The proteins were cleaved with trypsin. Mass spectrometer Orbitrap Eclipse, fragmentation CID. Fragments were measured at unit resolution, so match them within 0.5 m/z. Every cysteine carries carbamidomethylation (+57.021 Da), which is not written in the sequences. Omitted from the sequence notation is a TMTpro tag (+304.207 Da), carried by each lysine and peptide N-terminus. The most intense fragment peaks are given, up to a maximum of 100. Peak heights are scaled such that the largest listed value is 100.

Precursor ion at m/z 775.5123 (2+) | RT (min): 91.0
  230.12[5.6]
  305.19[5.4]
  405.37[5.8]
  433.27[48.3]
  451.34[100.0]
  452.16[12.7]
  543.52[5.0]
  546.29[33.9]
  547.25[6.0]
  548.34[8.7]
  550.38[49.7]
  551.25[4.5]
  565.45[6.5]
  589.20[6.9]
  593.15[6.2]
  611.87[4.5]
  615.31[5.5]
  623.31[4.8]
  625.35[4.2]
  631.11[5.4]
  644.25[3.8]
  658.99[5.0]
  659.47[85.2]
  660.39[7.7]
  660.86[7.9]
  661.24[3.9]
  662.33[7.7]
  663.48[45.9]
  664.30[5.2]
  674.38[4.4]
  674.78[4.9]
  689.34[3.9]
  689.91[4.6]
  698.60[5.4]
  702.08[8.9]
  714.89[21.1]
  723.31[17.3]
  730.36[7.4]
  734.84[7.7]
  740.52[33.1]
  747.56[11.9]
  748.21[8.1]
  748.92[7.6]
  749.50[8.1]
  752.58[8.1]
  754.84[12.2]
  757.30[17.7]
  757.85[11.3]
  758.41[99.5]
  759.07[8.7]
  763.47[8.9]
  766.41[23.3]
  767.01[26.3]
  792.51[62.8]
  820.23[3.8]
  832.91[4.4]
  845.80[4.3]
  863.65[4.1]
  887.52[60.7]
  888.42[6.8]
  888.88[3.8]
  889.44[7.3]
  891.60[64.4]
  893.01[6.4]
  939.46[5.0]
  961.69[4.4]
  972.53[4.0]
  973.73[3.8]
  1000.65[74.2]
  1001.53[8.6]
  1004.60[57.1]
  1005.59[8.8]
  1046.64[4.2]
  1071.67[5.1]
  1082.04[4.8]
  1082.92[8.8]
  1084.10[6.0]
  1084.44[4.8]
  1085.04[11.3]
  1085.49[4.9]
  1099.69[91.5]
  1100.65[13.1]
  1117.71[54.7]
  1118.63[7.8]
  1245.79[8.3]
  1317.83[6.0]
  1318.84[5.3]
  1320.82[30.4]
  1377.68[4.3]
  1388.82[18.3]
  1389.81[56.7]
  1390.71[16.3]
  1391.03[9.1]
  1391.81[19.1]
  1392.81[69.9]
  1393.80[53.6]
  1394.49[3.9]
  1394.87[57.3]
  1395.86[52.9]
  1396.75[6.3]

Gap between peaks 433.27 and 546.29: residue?
The two peaks differ by 113.02; this matches leucine or isoleucine (L/I), residue mass 113.08.

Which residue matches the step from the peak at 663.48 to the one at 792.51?
Subtraction gives 129.03, which matches the residue mass of glutamate (E) (129.04).

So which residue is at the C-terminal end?
Lysine, K.

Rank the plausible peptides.
QLLVELVK (prob. 0.99)

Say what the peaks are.
405.37: a(1); 433.27: b(1); 451.34: y(1); 452.16: y(1) isotope; 546.29: b(2); 547.25: b(2) isotope; 550.38: y(2); 551.25: y(2) isotope; 659.47: b(3); 660.39: b(3) isotope; 663.48: y(3); 664.30: y(3) isotope; 740.52: b(4)-H2O; 758.41: b(4); 766.41: prec-H2O^2; 792.51: y(4); 887.52: b(5); 888.42: b(5) isotope; 891.60: y(5); 1000.65: b(6); 1001.53: b(6) isotope; 1004.60: y(6); 1005.59: y(6) isotope; 1071.67: a(7); 1099.69: b(7); 1100.65: b(7) isotope; 1117.71: y(7); 1118.63: y(7) isotope

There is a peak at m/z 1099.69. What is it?
Ion b(7) is the peak at m/z 1099.69: the first 7 residues (QLLVELV), charge 1+.

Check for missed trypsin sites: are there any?
None were missed.

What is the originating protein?
Nicotinate phosphoribosyltransferase (J4032_31550, A0ABY3WXX0), residues 421 to 428 (not unique: other genes encoding it, 1).

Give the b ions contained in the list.
b1, b2, b3, b4, b5, b6 and b7.